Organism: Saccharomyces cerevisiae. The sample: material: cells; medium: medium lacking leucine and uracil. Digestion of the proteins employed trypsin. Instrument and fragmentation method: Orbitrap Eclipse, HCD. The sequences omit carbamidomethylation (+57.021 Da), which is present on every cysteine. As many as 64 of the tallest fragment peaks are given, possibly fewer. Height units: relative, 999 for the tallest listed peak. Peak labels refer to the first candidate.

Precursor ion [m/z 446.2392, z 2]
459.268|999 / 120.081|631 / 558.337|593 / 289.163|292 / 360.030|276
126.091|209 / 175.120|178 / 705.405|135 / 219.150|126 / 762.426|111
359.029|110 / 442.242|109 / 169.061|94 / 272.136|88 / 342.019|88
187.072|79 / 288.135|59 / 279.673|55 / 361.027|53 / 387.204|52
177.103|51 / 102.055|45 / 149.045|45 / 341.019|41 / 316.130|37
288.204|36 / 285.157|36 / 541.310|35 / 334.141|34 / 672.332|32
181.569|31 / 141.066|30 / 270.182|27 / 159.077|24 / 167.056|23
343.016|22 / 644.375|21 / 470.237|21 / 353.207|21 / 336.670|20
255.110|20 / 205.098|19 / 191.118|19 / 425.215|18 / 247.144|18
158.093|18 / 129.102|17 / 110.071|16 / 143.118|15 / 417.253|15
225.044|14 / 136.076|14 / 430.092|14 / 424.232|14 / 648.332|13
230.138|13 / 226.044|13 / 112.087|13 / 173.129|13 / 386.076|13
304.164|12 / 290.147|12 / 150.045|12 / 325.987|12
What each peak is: 102.06 a1; 112.09 immonium R-NH3; 120.08 immonium F; 126.09 immonium K(ac)-NH3; 143.12 immonium K(ac); 158.09 y1-NH3; 159.08 a2; 169.06 b2-H2O; 175.12 y1; 177.10 internal GF-CO; 187.07 b2; 205.10 internal GF; 219.15 internal FV-CO; 247.14 internal FV; 270.18 internal VK[Acetyl]; 272.14 y2-NH3; 279.67 y4++; 285.16 internal K[Acetyl]N; 289.16 y2; 304.16 internal GFV; 316.13 b3-H2O; 334.14 b3; 353.21 y5++; 417.25 internal FVK[Acetyl]; 442.24 y3-NH3; 459.27 y3; 541.31 y4-NH3; 558.34 y4; 705.41 y5; 762.43 y6
Hits: {"EGFVK[Acetyl]NR": 0.99}
Modifications: acetylation on K5 | Formula: C39H62N12O12 | Explained intensity: 77% | Protein's organism: Saccharomyces cerevisiae | Residues whose order the peaks leave open: none